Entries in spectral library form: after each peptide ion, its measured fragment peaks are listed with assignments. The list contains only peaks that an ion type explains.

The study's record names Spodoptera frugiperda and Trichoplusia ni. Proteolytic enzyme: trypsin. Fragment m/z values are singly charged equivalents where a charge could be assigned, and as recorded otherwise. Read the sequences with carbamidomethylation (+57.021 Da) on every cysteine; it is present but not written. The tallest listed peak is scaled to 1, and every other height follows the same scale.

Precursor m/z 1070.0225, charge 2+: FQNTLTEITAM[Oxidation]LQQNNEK
276.134[1.000] = b2
120.081[0.915] = immonium F
1128.560[0.547] = y10-CH4SO
504.240[0.393] = y4
1192.562[0.382] = y10
1471.740[0.364] = y13-CH4SO
632.300[0.341] = y5
873.442[0.332] = y7
1027.513[0.320] = y9-CH4SO
216.098[0.309] = internal NT
473.212[0.300] = b4-H2O
259.108[0.272] = b2-NH3
760.358[0.255] = y6
615.274[0.251] = y5-NH3
743.333[0.232] = y6-NH3
1091.515[0.231] = y9
956.482[0.220] = y8-CH4SO
491.224[0.196] = b4
1370.691[0.194] = y12-CH4SO
1020.479[0.193] = y8
243.109[0.146] = internal QN
1241.646[0.143] = y11-CH4SO
329.182[0.136] = internal NTL
1434.696[0.132] = y12
1536.734[0.129] = y13 M+1
147.113[0.124] = y1
311.171[0.123] = internal NTL-H2O
326.141[0.117] = internal QNT-H2O
198.087[0.110] = internal NT-H2O
215.139[0.107] = internal TL
614.288[0.106] = y5-H2O
1535.742[0.105] = y13
129.102[0.103] = y1-H2O
1305.648[0.095] = y11
373.147[0.088] = b3-NH3
487.213[0.086] = y4-NH3
344.155[0.081] = internal QNT
1175.537[0.078] = y10-NH3
586.303[0.075] = b5-H2O
Match confidence: confident

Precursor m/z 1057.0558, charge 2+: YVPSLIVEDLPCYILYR
984.496[1.000] = y7
1440.718[0.999] = y11
298.176[0.863] = internal PSL
1341.651[0.758] = y10
280.165[0.724] = internal PSL-H2O
1097.581[0.677] = y8
411.261[0.433] = internal PSLI
1553.801[0.401] = y12
1212.607[0.395] = y9
185.092[0.333] = internal PS
167.081[0.301] = internal PS-H2O
235.144[0.269] = a2
136.076[0.260] = immonium Y
175.119[0.220] = y1
263.139[0.114] = b2
510.329[0.103] = internal PSLIV
451.267[0.097] = y3
157.097[0.081] = internal PS-CO
338.181[0.076] = y2
534.238[0.075] = internal LPCY
421.153[0.072] = internal PCY
1753.920[0.061] = y14
227.176[0.059] = internal LI
201.124[0.057] = internal SL
560.307[0.055] = b5
647.324[0.053] = internal PCYIL
199.181[0.050] = internal LI-CO
229.118[0.050] = internal VE
397.245[0.044] = internal VPSL
542.298[0.043] = b5-H2O
258.091[0.043] = internal PC
358.161[0.042] = internal EDL
967.467[0.042] = y7-NH3
727.408[0.041] = y5
1850.960[0.040] = y15
532.312[0.038] = a5
Match confidence: confident

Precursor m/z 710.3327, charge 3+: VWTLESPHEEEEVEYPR
1316.575[1.000] = y10
1413.627[0.915] = y11
175.119[0.680] = y1
1179.514[0.642] = y9
110.072[0.621] = immonium H
258.161[0.566] = a2
1050.473[0.414] = y8
286.155[0.410] = b2
159.091[0.371] = immonium W
136.076[0.340] = immonium Y
435.236[0.310] = y3
1843.844[0.285] = y15
272.172[0.255] = y2
792.381[0.177] = y6
564.273[0.173] = y4
Match confidence: probable